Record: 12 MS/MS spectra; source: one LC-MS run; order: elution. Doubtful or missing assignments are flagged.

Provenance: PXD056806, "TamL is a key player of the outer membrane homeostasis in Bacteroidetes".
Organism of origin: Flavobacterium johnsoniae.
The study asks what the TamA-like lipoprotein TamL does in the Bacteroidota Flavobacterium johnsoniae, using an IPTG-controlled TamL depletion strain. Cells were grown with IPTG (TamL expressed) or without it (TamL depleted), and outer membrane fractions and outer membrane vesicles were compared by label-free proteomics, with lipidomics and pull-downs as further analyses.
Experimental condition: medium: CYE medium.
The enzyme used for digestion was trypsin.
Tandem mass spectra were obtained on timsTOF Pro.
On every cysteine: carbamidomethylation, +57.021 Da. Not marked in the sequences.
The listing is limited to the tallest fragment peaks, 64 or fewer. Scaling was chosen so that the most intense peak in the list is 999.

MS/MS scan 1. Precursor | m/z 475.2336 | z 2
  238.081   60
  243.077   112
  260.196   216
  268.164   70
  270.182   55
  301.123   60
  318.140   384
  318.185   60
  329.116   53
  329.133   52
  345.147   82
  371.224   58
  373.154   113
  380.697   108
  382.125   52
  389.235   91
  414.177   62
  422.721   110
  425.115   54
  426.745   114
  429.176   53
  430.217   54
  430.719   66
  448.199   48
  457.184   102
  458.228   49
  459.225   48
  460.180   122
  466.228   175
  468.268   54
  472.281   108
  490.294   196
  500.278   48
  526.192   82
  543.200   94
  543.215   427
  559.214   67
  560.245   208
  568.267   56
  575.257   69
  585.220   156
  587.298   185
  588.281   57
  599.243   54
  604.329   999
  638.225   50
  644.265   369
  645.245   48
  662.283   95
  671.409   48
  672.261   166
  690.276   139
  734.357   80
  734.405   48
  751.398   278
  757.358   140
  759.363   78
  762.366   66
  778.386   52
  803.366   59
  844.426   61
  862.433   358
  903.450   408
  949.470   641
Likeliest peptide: none found

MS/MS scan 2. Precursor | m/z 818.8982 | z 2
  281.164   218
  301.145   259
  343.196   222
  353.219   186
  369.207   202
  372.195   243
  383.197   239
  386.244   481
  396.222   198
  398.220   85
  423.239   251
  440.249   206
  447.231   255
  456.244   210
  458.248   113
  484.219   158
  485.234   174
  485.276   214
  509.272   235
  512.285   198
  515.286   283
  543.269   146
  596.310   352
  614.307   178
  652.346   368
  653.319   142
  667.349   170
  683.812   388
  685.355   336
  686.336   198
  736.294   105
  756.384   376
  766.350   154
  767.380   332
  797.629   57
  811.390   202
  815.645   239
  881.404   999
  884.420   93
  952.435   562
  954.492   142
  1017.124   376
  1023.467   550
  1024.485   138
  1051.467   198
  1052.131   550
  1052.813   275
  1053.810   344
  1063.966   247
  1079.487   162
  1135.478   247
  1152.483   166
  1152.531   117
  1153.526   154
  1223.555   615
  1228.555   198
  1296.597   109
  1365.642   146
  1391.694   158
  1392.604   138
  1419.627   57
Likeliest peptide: ASLAAAEAANNQ(deam)DYVK (0.80) or ASLAAAEAANN(deam)QDYVK (0.10) or ASLAAAEAAN(deam)NQDYVK (0.05)
Labelled peaks under the best match:
- b4, 343.196
- b5-H2O, 396.222
- b6, 485.276
- b7-H2O, 596.310
- b7, 614.307
- y5, 653.319
- b8-H2O, 667.349
- b8, 685.355
- b9, 756.384
- y7, 881.404
- y8, 952.435
- y9, 1023.467
- y10-NH3, 1135.478
- y10, 1152.531
- y10 isotope, 1153.526
- y11, 1223.555
- b13, 1228.555
- y13, 1365.642

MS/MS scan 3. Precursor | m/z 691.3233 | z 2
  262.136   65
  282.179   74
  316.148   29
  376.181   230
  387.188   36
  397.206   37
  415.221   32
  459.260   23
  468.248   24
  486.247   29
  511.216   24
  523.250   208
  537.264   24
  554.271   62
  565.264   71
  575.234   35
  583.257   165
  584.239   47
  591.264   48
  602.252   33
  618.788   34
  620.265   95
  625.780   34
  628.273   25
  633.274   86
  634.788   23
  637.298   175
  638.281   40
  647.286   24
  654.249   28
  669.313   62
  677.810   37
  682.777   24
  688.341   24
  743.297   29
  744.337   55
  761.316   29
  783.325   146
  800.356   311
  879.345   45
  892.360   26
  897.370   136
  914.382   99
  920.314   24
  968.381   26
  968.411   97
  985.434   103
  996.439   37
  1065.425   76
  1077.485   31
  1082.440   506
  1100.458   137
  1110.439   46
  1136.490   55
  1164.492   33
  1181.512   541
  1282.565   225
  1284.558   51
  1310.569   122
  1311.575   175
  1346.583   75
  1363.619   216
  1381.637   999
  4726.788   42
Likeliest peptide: VTVD(-h2o)ANYNFNDK (0.90)
Formula: C61H88N16O21
Monoisotopic mass: 1380.6310 Da
Bonds covered: 10 of 11
Labelled peaks:
- y2, 262.136
- b3-H2O, 282.179
- y3, 376.181
- b4, 397.206
- b5, 468.248
- y4, 523.250
- b6-NH3, 565.264
- y10++, 591.264
- y5-NH3, 620.265
- y11-NH3++, 633.274
- y5, 637.298
- y6-NH3, 783.325
- y6, 800.356
- y7-NH3, 897.370
- y7, 914.382
- y8-NH3, 968.411
- y8, 985.434
- y9-NH3, 1065.425
- y9, 1082.440
- y10-NH3, 1164.492
- y10, 1181.512
- y11, 1282.565
- prec, 1381.637

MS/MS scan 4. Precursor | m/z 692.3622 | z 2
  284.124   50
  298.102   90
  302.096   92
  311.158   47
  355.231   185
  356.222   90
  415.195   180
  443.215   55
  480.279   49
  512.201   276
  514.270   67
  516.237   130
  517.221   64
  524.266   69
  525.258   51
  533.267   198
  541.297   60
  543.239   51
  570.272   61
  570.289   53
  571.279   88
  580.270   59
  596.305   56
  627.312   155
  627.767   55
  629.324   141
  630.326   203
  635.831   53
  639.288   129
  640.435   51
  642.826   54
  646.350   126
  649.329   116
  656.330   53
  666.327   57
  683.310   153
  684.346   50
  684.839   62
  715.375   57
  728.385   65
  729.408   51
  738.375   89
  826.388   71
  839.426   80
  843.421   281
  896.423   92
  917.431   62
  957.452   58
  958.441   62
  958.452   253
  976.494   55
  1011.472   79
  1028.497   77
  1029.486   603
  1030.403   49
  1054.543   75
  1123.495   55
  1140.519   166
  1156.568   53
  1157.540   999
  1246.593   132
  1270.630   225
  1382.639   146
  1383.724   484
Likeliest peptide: none found

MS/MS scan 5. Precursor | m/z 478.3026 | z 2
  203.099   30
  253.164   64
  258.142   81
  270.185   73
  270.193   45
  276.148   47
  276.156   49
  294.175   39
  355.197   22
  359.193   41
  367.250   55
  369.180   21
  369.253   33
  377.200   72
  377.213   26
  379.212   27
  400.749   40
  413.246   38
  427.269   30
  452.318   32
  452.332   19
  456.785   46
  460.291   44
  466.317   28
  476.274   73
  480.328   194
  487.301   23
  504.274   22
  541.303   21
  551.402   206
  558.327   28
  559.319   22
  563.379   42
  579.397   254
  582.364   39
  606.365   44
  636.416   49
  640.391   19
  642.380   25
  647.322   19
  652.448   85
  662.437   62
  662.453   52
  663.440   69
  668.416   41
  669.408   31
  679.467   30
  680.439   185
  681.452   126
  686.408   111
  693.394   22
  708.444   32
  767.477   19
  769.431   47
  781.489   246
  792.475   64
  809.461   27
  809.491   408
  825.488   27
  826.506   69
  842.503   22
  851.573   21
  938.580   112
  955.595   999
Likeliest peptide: IRPIVTEK (0.99)
Formula: C43H78N12O12
Monoisotopic mass: 954.5862 Da
Bonds covered: 7 of 7
Labelled peaks:
- b2-NH3, 253.164
- y2-H2O, 258.142
- b2, 270.193
- y2, 276.156
- y3-H2O, 359.193
- b3, 367.250
- y3, 377.200
- y7-NH3++, 413.246
- a4, 452.332
- int. RPIV, 466.317
- y4, 476.274
- b4, 480.328
- a5, 551.402
- b5, 579.397
- a6, 652.448
- b6-H2O, 662.437
- b6, 680.439
- y6, 686.408
- a7, 781.489
- b7-NH3, 792.475
- b7, 809.491
- y7-NH3, 825.488
- y7, 842.503
- prec, 955.595

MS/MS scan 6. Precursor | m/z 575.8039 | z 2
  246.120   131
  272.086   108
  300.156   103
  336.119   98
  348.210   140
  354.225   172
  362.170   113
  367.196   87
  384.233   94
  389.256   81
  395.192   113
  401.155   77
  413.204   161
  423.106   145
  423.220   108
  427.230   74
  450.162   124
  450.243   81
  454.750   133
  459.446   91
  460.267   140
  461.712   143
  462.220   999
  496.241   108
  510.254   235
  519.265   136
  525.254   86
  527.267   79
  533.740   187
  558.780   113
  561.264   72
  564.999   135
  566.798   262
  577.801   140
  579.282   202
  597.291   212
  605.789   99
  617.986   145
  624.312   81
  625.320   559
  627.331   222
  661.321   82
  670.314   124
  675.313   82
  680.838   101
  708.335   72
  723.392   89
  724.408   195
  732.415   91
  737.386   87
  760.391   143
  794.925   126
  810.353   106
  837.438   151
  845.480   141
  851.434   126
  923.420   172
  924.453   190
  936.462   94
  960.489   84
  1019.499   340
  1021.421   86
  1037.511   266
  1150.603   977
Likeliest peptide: IET(-h2o)SITTFEK (0.40) or IETS(-h2o)ITTFEK (0.25) or IE(-h2o)TSITTFEK (0.25)
Labelled peaks under the best match:
- b4-H2O, 395.192
- b4, 413.204
- y3, 423.220
- y9-H2O++, 510.254
- y9++, 519.265
- prec-H2O++, 566.798
- y5, 625.320
- b6, 627.331
- y9-H2O, 1019.499
- y9, 1037.511
- prec, 1150.603

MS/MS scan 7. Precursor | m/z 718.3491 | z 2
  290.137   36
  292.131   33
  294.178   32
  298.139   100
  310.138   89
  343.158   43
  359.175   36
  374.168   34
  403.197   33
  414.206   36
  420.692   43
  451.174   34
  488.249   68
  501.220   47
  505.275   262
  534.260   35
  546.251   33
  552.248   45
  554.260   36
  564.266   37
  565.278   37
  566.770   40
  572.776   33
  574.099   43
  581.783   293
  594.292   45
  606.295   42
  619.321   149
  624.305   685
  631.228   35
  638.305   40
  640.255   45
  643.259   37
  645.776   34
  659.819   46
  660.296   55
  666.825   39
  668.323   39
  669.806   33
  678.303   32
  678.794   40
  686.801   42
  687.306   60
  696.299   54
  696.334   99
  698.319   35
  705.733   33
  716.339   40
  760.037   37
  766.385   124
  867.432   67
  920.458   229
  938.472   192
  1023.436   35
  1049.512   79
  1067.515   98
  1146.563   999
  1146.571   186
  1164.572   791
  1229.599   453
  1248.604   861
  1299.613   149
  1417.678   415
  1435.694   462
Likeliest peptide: not identified

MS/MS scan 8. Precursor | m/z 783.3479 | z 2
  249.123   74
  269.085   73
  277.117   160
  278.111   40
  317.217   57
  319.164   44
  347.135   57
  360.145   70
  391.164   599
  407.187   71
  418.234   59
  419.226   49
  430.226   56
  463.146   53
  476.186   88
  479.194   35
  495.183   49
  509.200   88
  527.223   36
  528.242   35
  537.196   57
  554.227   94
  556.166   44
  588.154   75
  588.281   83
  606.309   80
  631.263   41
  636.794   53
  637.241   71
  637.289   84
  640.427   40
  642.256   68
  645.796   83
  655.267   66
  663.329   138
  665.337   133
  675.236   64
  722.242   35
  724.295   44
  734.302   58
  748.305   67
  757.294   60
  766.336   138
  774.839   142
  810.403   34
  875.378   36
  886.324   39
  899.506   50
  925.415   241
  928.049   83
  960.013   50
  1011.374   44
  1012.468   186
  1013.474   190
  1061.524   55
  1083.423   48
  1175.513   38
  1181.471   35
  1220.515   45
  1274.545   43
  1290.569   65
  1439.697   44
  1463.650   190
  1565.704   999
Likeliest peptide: FENYSDFGSTVN(deam)GK (0.85) or another sequence or form (0.15)
Formula: C69H96N16O26
Monoisotopic mass: 1564.6682 Da
Bonds covered: 9 of 13
Labelled peaks:
- a2, 249.123
- b2, 277.117
- y3, 319.164
- b3, 391.164
- y4, 418.234
- b4-NH3, 537.196
- b4, 554.227
- y6, 606.309
- y7, 663.329
- prec-NH3++, 774.839
- y8, 810.403
- b7-NH3, 886.324
- y9, 925.415
- y10, 1012.468
- y10 isotope, 1013.474
- y11, 1175.513

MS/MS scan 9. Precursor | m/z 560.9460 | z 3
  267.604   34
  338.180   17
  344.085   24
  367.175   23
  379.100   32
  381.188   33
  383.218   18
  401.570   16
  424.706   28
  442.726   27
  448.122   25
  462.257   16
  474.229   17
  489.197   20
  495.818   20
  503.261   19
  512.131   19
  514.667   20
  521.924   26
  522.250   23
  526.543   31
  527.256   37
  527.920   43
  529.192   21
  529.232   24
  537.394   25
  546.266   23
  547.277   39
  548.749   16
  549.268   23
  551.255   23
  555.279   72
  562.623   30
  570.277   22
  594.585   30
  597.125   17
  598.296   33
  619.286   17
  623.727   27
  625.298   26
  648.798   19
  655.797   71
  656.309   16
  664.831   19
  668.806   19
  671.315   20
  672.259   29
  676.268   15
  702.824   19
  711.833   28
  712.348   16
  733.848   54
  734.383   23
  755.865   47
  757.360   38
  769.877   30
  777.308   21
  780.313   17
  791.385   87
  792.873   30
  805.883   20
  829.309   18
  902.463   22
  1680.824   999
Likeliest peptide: VAGVDVSIPATGVGGSTR, carrying a calcium ion in place of two protons (+37.947 Da) at an undetermined site (0.35) or another sequence or form (0.65)
Labelled peaks:
- y10-H2O++, 442.726
- y17+++, 527.920
- prec-NH3+++, 555.279
- y14-H2O++, 668.806
- y8, 734.383
- y16++, 755.865
- y17++, 791.385
- y10, 902.463
- prec, 1680.824

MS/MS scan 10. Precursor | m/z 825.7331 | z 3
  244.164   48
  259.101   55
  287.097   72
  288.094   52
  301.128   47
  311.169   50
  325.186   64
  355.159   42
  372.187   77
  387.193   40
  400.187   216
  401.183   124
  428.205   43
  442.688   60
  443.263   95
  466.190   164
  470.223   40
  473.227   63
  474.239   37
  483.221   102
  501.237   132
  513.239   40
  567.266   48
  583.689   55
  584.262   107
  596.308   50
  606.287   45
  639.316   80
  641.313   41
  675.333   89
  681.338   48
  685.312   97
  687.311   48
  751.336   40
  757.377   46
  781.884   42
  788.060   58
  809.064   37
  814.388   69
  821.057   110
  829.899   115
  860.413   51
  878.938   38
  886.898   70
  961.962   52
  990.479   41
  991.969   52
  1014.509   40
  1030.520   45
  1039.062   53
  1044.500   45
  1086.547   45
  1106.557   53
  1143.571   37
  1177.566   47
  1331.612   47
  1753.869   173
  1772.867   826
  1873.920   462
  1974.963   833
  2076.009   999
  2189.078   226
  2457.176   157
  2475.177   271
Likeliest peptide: N(deam)GNLTTTPLNGVDYHYVGDAQPK (0.75) or NGN(deam)LTTTPLNGVDYHYVGDAQPK (0.15)
Labelled peaks under the best match:
- y2, 244.164
- a3, 259.101
- b3, 287.097
- int. YH, 301.128
- int. PLN, 325.186
- a4, 372.187
- b4, 400.187
- y4, 443.263
- b5-H2O, 483.221
- b5, 501.237
- b6-H2O, 584.262
- int. PLNGVD, 596.308
- b7-H2O, 685.312
- y15-NH3++, 829.899
- y8-NH3, 860.413
- y9, 1014.509
- y20-NH3++, 1086.547
- y21-NH3++, 1143.571
- y10, 1177.566
- y16, 1772.867
- y17, 1873.920
- y18, 1974.963
- y19, 2076.009
- y20, 2189.078
- prec, 2475.177

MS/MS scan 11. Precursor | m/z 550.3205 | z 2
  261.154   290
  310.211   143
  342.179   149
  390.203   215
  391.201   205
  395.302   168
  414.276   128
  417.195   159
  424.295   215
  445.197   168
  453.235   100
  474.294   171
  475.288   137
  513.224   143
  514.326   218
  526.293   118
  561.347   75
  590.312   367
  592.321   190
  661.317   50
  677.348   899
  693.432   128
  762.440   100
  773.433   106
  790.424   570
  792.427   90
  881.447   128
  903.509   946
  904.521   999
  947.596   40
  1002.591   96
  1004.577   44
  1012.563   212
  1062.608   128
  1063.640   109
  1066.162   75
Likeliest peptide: PVLISSLENK (0.99)
Formula: C49H86N12O16
Monoisotopic mass: 1098.6285 Da
Bonds covered: 7 of 9
Labelled peaks:
- y2, 261.154
- b3, 310.211
- y3, 390.203
- int. SSLE, 417.195
- y5, 590.312
- y6, 677.348
- y7, 790.424
- y8, 903.509
- y9, 1002.591

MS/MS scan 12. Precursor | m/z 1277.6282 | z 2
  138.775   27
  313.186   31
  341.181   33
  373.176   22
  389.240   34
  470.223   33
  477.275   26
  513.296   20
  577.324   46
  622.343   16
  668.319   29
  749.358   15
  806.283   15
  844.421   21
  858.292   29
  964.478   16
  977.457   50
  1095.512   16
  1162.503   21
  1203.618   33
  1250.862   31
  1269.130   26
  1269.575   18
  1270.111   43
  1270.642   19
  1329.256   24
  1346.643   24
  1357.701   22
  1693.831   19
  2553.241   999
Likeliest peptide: IQALSSDFDIEQLECNLTSLEK at M+1 (0.90)
Formula: C109H177N27O41S
Monoisotopic mass: 2552.2316 Da
Bonds covered: 6 of 21
Labelled peaks:
- b3, 313.186
- y3, 389.240
- b5, 513.296
- y5, 577.324
- b8-H2O, 844.421
- y8, 964.478
- b9, 977.457
- prec, 2553.241